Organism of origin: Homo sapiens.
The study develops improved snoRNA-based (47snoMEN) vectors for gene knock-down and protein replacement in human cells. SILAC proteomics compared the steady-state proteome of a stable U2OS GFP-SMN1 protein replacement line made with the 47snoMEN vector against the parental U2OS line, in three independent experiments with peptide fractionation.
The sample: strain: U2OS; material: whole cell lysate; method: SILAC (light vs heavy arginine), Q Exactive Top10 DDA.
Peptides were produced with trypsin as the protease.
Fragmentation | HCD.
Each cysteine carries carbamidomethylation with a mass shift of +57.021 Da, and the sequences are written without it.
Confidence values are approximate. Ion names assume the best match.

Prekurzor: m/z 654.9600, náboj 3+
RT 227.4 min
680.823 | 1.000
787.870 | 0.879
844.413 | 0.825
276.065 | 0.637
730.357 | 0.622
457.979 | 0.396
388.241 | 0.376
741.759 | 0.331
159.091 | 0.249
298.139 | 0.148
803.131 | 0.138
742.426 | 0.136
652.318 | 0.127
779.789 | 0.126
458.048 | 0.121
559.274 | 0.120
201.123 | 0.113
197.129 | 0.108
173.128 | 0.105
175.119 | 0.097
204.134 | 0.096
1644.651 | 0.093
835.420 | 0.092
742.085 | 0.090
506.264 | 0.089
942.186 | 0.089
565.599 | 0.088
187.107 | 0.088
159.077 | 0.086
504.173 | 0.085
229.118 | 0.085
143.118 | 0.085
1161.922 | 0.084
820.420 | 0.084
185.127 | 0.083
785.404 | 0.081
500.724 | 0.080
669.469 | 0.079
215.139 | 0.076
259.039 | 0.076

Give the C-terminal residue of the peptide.
R (arginine).

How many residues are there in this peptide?
The peptide has 16 residues.

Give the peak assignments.
175.119 = y1; 388.241 = y3; 559.274 = y9(2+); 652.318 = y10(2+); 680.823 = y11(2+); 730.357 = y12(2+); 787.870 = y13(2+); 844.413 = y14(2+); 276.065 = b2; 504.173 = b4; 201.123 = int ID-CO; 229.118 = int ID; 159.091 = imm(W)

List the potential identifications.
DCIDVGWWEGELN(+0.98)GRR (prob. 90%)

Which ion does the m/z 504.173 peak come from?
Peak at m/z 504.173, assigned b4: the first 4 residues (DCID), charge 1+.

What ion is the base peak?
m/z 680.823: y11(2+), the last 11 residues (GWWEGELNGRR), charge 2+.

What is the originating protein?
SH3 domain-containing kinase-binding protein 1 (SH3KBP1, Q96B97), residues 300 to 315.